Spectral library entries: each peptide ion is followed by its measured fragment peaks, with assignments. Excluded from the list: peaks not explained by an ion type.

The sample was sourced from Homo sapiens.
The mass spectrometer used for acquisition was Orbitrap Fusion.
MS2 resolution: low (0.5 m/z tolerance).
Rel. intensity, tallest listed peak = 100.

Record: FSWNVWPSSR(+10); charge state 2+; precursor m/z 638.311
m/z 159.04 intensiteit 90 imm. W
m/z 185.08 intensiteit 35 y1+
m/z 207.06 intensiteit 18 a2+
m/z 235.03 intensiteit 10 b2+
m/z 403.18 intensiteit 13 b3-H2O+
m/z 456.21 intensiteit 84 y4+
m/z 457.18 intensiteit 12 y4+ iso1
m/z 624.31 intensiteit 12 y5-H2O+
m/z 642.28 intensiteit 100 y5+
m/z 643.27 intensiteit 23 y5+ iso1
m/z 741.36 intensiteit 28 y6+
m/z 742.42 intensiteit 10 y6+ iso1
m/z 855.38 intensiteit 65 y7+
m/z 856.40 intensiteit 21 y7+ iso1
m/z 1041.35 intensiteit 15 y8+
m/z 1128.49 intensiteit 10 y9+
Confidence: high, 99%

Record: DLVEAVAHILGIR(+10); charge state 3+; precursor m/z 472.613
m/z 185.08 intensiteit 10 y1+
m/z 201.08 intensiteit 100 a2+
m/z 229.11 intensiteit 36 b2+
m/z 300.14 intensiteit 15 a3+
m/z 337.17 intensiteit 2 y3-H2O+
m/z 355.18 intensiteit 10 y3+
m/z 359.78 intensiteit 22 y6++
m/z 395.32 intensiteit 11 y7++
m/z 444.95 intensiteit 6 y8++
m/z 450.26 intensiteit 3 y4-H2O+
m/z 468.27 intensiteit 22 y4+
m/z 469.34 intensiteit 3 y4+ iso1
m/z 480.32 intensiteit 11 y9++
m/z 535.86 intensiteit 11 y10-H2O++
m/z 544.93 intensiteit 9 y10++
m/z 581.37 intensiteit 25 y5+
m/z 582.35 intensiteit 7 y5+ iso1
m/z 594.47 intensiteit 3 y11++
m/z 718.42 intensiteit 24 y6+
m/z 719.41 intensiteit 9 y6+ iso1
m/z 789.49 intensiteit 29 y7+
m/z 790.45 intensiteit 12 y7+ iso1
m/z 888.51 intensiteit 8 y8+
m/z 889.53 intensiteit 3 y8+ iso1
m/z 959.62 intensiteit 11 y9+
m/z 960.53 intensiteit 5 y9+ iso1
m/z 1088.52 intensiteit 3 y10+
Confidence: high, 99%

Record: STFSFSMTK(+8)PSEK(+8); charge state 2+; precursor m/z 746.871
m/z 137.03 intensiteit 49 y1-H2O+
m/z 155.11 intensiteit 26 y1+
m/z 161.09 intensiteit 21 a2+
m/z 171.07 intensiteit 15 b2-H2O+
m/z 189.11 intensiteit 46 b2+
m/z 266.15 intensiteit 15 y2-H2O+
m/z 284.15 intensiteit 16 y2+
m/z 318.12 intensiteit 37 b3-H2O+
m/z 336.09 intensiteit 11 b3+
m/z 371.20 intensiteit 18 y3+
m/z 423.18 intensiteit 18 b4+
m/z 450.24 intensiteit 18 y4-H2O+
m/z 468.22 intensiteit 100 y4+
m/z 469.20 intensiteit 26 y4+ iso1
m/z 579.21 intensiteit 17 y10++
m/z 604.34 intensiteit 23 y5+
m/z 705.37 intensiteit 27 y6+
m/z 836.37 intensiteit 26 y7+
m/z 837.37 intensiteit 13 y7+ iso1
m/z 923.44 intensiteit 84 y8+
m/z 924.47 intensiteit 24 y8+ iso1
m/z 1070.51 intensiteit 46 y9+
m/z 1071.52 intensiteit 14 y9+ iso1
m/z 1157.50 intensiteit 52 y10+
m/z 1158.50 intensiteit 22 y10+ iso1
Confidence: high, 99%